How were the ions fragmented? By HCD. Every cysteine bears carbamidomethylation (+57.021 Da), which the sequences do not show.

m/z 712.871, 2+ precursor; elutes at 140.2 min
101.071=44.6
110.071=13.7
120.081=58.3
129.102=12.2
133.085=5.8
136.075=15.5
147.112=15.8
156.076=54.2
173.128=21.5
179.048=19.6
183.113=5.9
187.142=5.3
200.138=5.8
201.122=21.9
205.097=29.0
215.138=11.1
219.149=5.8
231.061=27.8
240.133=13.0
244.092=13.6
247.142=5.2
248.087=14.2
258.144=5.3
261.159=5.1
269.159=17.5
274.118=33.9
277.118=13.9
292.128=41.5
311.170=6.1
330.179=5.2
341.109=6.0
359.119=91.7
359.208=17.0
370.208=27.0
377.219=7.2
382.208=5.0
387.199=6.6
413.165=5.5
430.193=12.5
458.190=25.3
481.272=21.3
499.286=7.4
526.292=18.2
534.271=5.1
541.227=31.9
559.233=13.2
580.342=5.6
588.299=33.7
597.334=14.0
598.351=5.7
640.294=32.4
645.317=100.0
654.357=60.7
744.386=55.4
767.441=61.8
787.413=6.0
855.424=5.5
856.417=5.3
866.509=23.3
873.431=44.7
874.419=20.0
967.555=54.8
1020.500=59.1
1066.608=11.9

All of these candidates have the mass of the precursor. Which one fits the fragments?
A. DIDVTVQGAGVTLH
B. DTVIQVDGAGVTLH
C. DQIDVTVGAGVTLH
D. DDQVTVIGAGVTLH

It's D: DDQVTVIGAGVTLH.

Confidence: confident
Interpreted peaks: 156.076 y1 +H, 269.159 y2 +L, 370.208 y3 +T, 526.292 y5 +GV, 597.334 y6 +A, 654.357 y7 +G, 767.441 y8 +I, 866.509 y9 +V, 967.555 y10 +T, 1066.608 y11 +V, 231.061 b2 +DD, 359.119 b3 +Q, 458.190 b4 +V, 559.233 b5 +T, 341.109 b3-H2O, 541.227 b5-H2O, 640.294 b6-H2O, 430.193 a4, 173.128 int(VT-CO), 183.113 int(VT-H2O), 187.142 int(TL-CO), 201.122 int(VT), 215.138 int(TL), 240.133 int(GVT-H2O), 244.092 int(DQ), 258.144 int(GVT), 101.071 Q immonium, 110.071 H immonium